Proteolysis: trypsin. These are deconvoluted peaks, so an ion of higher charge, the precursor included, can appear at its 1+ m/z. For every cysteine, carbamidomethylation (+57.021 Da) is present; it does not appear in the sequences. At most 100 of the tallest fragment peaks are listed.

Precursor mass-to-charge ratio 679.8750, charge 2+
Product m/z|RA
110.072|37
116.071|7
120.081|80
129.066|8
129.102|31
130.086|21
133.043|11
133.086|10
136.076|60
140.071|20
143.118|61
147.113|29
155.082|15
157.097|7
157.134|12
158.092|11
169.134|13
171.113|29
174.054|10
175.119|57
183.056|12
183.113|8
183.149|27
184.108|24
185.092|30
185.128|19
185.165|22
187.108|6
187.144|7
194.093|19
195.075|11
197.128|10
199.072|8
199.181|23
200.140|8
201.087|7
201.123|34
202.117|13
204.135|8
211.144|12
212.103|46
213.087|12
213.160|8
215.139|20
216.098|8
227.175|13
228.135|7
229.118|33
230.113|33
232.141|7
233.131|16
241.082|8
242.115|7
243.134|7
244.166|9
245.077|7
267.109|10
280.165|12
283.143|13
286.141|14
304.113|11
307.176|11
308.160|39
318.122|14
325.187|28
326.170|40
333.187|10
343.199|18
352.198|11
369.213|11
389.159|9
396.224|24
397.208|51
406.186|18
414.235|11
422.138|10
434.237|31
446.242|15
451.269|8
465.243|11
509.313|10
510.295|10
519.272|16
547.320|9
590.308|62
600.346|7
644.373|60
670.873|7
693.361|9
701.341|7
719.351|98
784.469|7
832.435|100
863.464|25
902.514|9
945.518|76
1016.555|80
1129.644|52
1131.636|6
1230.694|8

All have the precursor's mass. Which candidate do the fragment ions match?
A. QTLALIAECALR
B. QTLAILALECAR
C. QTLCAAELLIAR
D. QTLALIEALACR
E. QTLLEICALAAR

Answer: D

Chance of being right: 99%
Explained peaks: imm(C(cam)) = 133.043, int LA-CO = 157.134, y1-NH3 = 158.092, y1 = 175.119, int LA = 185.128, int TL-CO = 187.144, int TL-H2O = 197.128, int LI-CO = 199.181, int EA = 201.087, a2 = 202.117, b2-H2O = 212.103, b2-NH3 = 213.087, int TL = 215.139, int LI = 227.175, b2 = 230.113, int IE = 243.134, y2-NH3 = 318.122, b3-H2O = 325.187, b3-NH3 = 326.170, b3 = 343.199, y3-NH3 = 389.159, b4-H2O = 396.224, b4-NH3 = 397.208, y3 = 406.186, b4 = 414.235, b5-H2O = 509.313, b5-NH3 = 510.295, y4 = 519.272, y5 = 590.308, precursor-H2O^2+ = 670.873, y6-H2O = 701.341, y6 = 719.351, y7 = 832.435, y8 = 945.518, y9 = 1016.555, y10 = 1129.644, y11 = 1230.694